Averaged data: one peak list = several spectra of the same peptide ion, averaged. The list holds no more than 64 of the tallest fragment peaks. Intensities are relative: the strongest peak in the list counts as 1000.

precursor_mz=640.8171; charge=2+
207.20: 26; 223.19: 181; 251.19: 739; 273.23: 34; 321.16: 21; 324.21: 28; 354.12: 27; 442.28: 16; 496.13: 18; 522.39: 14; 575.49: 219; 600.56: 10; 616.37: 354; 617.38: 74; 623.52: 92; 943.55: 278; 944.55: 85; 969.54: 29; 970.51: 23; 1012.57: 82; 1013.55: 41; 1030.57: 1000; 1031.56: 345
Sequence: LHSVLDYYDR (90%)
Formula: C58H85N15O18
Matched intensity: 92%
Stretches of unproven order: L1-H2, V4-D6, Y7-R10
Fragment matches: {"223.19": "a2", "251.19": "b2", "273.23": "y2-17", "321.16": "b3-17", "324.21": "b6-18^2+", "575.49": "y9-18^2+", "616.37": "y4", "617.38": "y4 13C", "943.55": "y7", "944.55": "y7 13C", "1012.57": "y8-18", "1030.57": "y8", "1031.56": "y8 13C"}

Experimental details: Taxonomy: Zea mays. Peptides were fragmented with HCD. Fragment masses are of low resolution, good to about 0.5 m/z.